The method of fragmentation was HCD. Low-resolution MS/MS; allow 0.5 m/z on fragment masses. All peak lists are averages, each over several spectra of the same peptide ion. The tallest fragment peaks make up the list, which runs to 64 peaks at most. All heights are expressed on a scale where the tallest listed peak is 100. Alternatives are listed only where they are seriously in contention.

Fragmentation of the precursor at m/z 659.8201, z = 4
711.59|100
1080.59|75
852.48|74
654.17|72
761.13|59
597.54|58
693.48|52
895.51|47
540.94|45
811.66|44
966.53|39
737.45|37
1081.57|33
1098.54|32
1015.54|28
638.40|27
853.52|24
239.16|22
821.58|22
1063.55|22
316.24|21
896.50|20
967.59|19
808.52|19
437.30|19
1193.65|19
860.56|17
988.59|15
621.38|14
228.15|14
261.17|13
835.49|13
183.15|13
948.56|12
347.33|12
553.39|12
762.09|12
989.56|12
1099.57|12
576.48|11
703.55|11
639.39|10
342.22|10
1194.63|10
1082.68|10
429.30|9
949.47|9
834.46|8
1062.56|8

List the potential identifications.
GEIHSNVDYTVDLLNASDFRENK (confidence 0.99)

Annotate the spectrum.
y_2 at 261.17 | y_5 at 693.48 | y_5++ at 347.33 | y_6 at 808.52 | y_7 at 895.51 | y_8 at 966.53 | y_9 at 1080.59 | y_9++ at 540.94 | y_10 at 1193.65 | y_10++ at 597.54 | y_11++ at 654.17 | y_12++ at 711.59 | y_13++ at 761.13 | y_14++ at 811.66 | y_22+++ at 860.56 | b_4 at 437.30 | b_6 at 638.40 | b_7 at 737.45 | b_8 at 852.48 | b_9 at 1015.54 | y_8-H2O at 948.56 | y_9-H2O at 1062.56 | y_9-NH3 at 1063.55 | b_6-NH3 at 621.38 | b_8-H2O at 834.46 | b_8-NH3 at 835.49 | b_10-H2O at 1098.54 | b_6 isotope at 639.39 | b_8 isotope at 853.52 | y_7 isotope at 896.50 | y_8 isotope at 967.59 | y_9 isotope at 1081.57 | y_10 isotope at 1194.63

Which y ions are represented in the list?
y2, y5, y6, y7, y8, y9, y10, y11, y12, y13, y14 and y22.

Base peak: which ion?
m/z 711.59 is identified as y_12++, representing the last 12 residues (DLLNASDFRENK), charge 2+.

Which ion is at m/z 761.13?
m/z 761.13 corresponds to y_13++, i.e. the last 13 residues (VDLLNASDFRENK), charge 2+.